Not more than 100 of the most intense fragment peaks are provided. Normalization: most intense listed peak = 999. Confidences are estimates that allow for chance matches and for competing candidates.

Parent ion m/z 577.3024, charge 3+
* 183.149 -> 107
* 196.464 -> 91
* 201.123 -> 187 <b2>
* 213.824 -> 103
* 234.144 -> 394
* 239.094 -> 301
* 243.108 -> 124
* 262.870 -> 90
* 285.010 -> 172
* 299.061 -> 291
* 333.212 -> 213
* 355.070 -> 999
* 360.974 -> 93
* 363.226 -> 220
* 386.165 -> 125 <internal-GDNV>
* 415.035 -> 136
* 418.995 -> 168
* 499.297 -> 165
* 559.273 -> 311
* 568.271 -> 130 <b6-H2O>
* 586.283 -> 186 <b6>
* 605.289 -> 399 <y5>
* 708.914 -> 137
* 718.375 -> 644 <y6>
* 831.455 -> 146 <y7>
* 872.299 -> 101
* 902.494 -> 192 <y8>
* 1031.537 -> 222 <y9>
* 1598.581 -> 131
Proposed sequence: SLGDNVIEAIINQSEK
Match probability: 90%
Modified residues: none
Formula: C73H124N20O28
Monoisotopic mass: 1728.8894 Da
Matched intensity: 34%
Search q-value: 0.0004
From protein: Type III restriction system endonuclease, putative (CT1161, Q8KD93)
Organism: Chlorobaculum tepidum
Observed mass: 1728.885 Da

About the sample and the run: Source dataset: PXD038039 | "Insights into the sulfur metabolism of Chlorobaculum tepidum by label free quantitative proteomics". This sample is of Chlorobaculum tepidum TLS origin. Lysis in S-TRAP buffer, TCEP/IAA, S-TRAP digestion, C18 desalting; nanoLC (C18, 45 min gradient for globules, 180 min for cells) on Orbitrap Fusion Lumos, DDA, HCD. Conditions of this sample: material: whole cell lysate; time: 40 hours post incubation. Proteins were digested with trypsin. Fragmentation type: HCD.